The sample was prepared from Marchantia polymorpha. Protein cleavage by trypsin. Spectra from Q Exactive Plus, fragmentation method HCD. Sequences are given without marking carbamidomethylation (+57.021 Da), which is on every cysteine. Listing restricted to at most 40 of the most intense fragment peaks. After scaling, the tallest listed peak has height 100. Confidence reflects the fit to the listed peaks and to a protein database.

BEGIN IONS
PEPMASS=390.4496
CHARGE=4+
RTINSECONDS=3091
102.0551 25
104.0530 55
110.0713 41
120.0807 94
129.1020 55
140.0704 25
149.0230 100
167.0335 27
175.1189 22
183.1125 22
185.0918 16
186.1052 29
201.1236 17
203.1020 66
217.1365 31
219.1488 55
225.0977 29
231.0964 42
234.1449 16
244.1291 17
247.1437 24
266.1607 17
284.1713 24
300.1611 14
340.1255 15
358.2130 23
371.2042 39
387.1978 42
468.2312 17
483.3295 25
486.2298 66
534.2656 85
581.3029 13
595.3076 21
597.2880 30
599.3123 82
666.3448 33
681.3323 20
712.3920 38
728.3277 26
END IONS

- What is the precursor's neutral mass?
  The calculation (m/z − 1.00728) × 4 returns 1557.769 Da.

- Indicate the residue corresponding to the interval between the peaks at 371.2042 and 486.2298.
  The residue matching the gap of 115.0256 is aspartate (D), residue mass 115.0269.

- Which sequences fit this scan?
  TEEDKIMLLDSHK
Conf.: very high, 99%

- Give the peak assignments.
  284.1713 y2; 371.2042 y3; 186.1052 y3(2+); 486.2298 y4; 599.3123 y5; 300.1611 y5(2+); 712.3920 y6; 231.0964 b2; 129.1020 y1-H2O; 266.1607 y2-H2O; 581.3029 y5-H2O; 203.1020 a2; 340.1255 internal DSH; 358.2130 internal IML; 102.0551 imm. E; 104.0530 imm. M; 110.0713 imm. H

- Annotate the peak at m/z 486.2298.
  m/z 486.2298 = y4; the last 4 residues (DSHK), charge 1+.

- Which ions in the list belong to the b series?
  b2.

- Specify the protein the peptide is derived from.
  Proteasome subunit beta (AXG93_402s1200, A0A176WC47), residues 30 to 42.

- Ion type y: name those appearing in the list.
  y2, y3, y4, y5 and y6.